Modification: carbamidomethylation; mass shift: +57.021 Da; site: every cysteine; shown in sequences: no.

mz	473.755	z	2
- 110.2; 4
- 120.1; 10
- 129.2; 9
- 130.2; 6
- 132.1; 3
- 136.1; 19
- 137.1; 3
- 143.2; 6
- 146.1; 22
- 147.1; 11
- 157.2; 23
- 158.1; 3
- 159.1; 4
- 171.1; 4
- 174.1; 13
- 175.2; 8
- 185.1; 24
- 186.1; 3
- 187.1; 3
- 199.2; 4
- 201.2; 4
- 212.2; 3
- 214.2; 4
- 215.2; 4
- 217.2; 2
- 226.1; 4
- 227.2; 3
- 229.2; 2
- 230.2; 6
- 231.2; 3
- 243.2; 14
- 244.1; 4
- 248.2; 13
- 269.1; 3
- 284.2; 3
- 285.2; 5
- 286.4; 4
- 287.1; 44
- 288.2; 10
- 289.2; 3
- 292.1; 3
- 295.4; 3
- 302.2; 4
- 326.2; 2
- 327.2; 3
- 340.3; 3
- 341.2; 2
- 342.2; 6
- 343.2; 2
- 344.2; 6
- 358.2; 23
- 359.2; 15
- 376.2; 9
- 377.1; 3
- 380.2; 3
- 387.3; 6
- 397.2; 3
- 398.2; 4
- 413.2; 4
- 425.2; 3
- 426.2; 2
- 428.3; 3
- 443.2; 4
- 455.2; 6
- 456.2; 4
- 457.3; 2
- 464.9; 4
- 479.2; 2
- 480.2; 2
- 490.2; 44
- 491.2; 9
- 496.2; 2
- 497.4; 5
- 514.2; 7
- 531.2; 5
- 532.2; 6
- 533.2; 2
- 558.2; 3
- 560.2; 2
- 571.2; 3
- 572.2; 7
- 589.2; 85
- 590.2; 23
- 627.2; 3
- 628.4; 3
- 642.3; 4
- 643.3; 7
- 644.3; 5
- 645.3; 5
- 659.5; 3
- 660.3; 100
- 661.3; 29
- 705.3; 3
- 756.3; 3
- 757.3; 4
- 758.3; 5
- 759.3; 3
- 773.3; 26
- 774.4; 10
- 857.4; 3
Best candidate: (ac)-MLAVNQTK
Match confidence: firm, 99%
Modified residues: acetylation on the N-terminus; Elemental formula: C40H71N11O13S; Matched intensity: 56%; Protein match: FI01414p (Mtr3, Q9VW53); Taxon: Drosophila melanogaster
Ion assignments:
| m/z | ion |
|---|---|
| 147.1 | y1 |
| 248.2 | y2 |
| 376.2 | y3 |
| 490.2 | y4 |
| 589.2 | y5 |
| 660.3 | y6 |
| 773.3 | y7 |
| 174.1 | b1 |
| 287.1 | b2 |
| 358.2 | b3 |
| 129.2 | y1-H2O |
| 572.2 | y5-NH3 |
| 643.3 | y6-NH3 |
| 269.1 | b2-H2O |
| 146.1 | a1 |
| 377.1 | y3 isotope |
| 491.2 | y4 isotope |
| 590.2 | y5 isotope |
| 661.3 | y6 isotope |
| 774.4 | y7 isotope |

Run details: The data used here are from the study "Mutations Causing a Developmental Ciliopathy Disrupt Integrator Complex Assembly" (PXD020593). The study's record names Drosophila melanogaster and Homo sapiens. Experimental condition: strain: S2. The sample was digested using trypsin. The measurements were made on Orbitrap Fusion. Low-resolution MS/MS; allow 0.5 m/z on fragment masses.